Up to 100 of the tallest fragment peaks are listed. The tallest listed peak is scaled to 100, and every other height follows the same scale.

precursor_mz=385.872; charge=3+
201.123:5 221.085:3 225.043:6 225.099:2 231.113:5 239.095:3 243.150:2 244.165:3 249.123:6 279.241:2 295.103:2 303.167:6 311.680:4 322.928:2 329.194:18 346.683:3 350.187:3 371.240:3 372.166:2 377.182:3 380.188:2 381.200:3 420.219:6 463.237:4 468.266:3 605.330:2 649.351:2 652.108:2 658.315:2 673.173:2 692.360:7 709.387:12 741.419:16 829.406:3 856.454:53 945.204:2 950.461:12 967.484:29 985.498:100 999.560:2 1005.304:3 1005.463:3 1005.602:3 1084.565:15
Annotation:
y3 +PGR: 329.194
y4^2 +R: 243.150
y5^2 +H: 311.680
y6 +S: 709.387
y7 +F: 856.454
y8 +E: 985.498
y9 +V: 1084.565
y4-NH3: 468.266
y5-NH3: 605.330
y5-NH3^2: 303.167
y6-NH3: 692.360
y6-NH3^2: 346.683
y7-NH3^2: 420.219
y8-H2O: 967.484
internal-SH: 225.099
internal-FSH: 372.166
internal-SHR: 381.200
Top hit: AVEFSHRPGR - 0.99
Calculated mass: 1154.5945 Da | Share of listed intensity explained: 71% | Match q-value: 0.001 | Protein: rRNA 2'-O-methyltransferase fibrillarin (NOP1, P15646) | Position in protein: 196-205 | Observed mass: 1154.594 Da | Cleavage: one end was not made by the enzyme

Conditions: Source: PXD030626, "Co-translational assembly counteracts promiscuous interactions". Sample species: Saccharomyces cerevisiae. Recorded for this sample: material: affinity pull-down eluate. Digestion was done with trypsin. Instrument used: Orbitrap Fusion Lumos. These are deconvoluted peaks, so an ion of higher charge, the precursor included, can appear at its 1+ m/z.